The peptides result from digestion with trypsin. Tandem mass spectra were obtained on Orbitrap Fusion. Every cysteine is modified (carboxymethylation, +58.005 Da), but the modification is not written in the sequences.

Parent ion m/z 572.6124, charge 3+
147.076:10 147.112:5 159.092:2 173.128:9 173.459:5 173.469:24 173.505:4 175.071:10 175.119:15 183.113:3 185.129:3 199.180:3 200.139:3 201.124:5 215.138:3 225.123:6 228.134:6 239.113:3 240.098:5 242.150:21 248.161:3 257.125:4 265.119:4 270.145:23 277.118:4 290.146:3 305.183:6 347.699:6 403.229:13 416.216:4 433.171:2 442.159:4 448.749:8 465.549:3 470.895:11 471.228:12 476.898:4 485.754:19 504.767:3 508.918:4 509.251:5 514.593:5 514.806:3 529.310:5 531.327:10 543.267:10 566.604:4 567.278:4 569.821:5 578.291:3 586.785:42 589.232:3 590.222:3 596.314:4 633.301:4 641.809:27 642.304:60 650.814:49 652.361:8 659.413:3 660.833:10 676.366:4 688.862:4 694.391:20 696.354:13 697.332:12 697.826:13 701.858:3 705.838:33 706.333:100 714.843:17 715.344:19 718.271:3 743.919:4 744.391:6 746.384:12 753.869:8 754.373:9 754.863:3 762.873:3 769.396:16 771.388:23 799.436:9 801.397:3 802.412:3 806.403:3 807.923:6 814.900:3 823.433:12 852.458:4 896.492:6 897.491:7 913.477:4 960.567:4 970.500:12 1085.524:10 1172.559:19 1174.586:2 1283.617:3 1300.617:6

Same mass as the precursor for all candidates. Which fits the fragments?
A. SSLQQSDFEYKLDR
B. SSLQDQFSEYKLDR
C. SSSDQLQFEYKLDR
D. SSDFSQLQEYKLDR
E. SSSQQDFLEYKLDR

A, peptide SSLQQSDFEYKLDR. How many b and y ions does each candidate match? 20 for A, 14 for B, 12 for C, 10 for D and 10 for E.

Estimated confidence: 99%
Peak annotations: 175.119 is y1; 290.146 is y2; 403.229 is y3; 531.327 is y4; 694.391 is y5; 347.699 is y5(2+); 823.433 is y6; 970.500 is y7; 485.754 is y7(2+); 1085.524 is y8; 543.267 is y8(2+); 1172.559 is y9; 586.785 is y9(2+); 1300.617 is y10; 650.814 is y10(2+); 714.843 is y11(2+); 476.898 is y11(3+); 771.388 is y12(2+); 514.593 is y12(3+); 814.900 is y13(2+); 175.071 is b2; 416.216 is b4; 806.403 is y6-17; 641.809 is y10-18(2+); 642.304 is y10-17(2+); 705.838 is y11-18(2+); 706.333 is y11-17(2+); 762.873 is y12-17(2+); 270.145 is b3-18; 147.076 is a2; 566.604 is prec-18(3+); 173.128 is int. SL-28; 183.113 is int. SL-18; 201.124 is int. SL; 242.150 is int. LQ; 257.125 is int. QQ; 277.118 is int. FE; 715.344 is y11(2+)+i